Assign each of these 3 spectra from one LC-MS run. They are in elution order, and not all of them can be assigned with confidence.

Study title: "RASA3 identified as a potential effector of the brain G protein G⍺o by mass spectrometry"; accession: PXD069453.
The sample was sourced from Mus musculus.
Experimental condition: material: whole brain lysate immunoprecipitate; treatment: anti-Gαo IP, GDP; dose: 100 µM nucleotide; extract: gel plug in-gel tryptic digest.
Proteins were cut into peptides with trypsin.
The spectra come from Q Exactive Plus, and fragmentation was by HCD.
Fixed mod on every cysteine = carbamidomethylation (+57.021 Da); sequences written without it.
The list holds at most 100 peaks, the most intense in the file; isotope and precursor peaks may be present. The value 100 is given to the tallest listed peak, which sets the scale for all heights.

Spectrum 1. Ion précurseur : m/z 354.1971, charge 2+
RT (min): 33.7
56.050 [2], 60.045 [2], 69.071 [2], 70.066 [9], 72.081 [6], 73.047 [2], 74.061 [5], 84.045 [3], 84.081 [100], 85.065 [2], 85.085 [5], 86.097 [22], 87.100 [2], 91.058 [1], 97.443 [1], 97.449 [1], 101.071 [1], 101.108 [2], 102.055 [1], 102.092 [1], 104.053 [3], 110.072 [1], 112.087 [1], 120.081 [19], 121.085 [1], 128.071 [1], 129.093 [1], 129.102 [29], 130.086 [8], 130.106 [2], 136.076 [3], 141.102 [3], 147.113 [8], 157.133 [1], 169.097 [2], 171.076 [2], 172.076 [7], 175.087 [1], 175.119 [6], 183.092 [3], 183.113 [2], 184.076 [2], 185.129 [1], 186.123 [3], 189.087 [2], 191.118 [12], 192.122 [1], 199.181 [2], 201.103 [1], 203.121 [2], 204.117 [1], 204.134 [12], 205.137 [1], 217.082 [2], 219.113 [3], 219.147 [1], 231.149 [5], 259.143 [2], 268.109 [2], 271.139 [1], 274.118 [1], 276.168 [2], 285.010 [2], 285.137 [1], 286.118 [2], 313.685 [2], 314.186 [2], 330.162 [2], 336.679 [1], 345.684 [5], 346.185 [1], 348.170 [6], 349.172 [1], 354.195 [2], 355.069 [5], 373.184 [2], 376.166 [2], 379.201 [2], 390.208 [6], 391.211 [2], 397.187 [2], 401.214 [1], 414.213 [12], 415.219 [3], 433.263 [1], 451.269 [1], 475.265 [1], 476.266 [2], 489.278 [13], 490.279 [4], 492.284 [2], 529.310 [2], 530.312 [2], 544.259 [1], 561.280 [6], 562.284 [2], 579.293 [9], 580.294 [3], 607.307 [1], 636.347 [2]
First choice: unidentified
Neutral mass: 706.380 Da

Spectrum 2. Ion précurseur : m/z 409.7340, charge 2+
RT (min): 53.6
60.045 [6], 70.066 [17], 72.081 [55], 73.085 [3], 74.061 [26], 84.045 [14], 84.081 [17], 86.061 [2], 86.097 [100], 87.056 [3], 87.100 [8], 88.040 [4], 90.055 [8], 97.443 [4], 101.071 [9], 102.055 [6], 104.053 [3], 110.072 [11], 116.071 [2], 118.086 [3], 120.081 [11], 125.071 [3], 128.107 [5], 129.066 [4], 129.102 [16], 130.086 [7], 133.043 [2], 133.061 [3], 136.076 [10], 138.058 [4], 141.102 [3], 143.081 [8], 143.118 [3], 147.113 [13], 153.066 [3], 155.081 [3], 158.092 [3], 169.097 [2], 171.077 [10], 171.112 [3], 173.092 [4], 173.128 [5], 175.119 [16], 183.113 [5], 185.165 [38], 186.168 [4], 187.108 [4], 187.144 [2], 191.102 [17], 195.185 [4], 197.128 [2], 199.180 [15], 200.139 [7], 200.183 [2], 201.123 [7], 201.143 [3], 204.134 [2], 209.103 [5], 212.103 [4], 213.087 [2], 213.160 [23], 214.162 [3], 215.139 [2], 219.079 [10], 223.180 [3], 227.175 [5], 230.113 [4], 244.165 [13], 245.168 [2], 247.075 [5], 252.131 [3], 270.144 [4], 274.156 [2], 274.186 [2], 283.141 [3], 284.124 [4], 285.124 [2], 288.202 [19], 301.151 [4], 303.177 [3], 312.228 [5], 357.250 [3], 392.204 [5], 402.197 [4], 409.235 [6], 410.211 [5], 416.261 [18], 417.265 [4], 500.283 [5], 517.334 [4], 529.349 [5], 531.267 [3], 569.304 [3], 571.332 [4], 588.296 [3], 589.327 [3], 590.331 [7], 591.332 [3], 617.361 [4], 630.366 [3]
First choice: none found
Neutral mass: 817.453 Da

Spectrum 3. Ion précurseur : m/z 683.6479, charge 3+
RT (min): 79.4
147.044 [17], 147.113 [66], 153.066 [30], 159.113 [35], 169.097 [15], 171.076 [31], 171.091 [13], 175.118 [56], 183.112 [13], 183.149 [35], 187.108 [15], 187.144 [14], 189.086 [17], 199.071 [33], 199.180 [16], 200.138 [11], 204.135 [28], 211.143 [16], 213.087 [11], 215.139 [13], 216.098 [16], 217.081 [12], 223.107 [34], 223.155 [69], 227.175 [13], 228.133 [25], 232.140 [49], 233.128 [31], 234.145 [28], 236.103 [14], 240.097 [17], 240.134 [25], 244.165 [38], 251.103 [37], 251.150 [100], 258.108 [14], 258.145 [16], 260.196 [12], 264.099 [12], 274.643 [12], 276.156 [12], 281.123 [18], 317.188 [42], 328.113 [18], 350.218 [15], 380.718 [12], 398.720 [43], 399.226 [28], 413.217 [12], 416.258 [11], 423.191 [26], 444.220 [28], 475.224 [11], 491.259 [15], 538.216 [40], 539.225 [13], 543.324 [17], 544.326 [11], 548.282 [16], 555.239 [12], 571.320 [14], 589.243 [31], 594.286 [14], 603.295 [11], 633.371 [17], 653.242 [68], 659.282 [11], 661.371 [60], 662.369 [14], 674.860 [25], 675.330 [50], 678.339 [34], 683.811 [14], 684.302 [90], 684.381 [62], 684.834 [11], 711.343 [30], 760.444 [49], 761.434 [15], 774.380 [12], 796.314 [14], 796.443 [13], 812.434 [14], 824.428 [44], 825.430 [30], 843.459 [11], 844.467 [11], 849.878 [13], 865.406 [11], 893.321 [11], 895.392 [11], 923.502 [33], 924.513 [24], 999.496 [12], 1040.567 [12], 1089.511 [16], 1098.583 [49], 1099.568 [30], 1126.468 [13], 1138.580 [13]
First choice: no confident match
Neutral mass: 2047.922 Da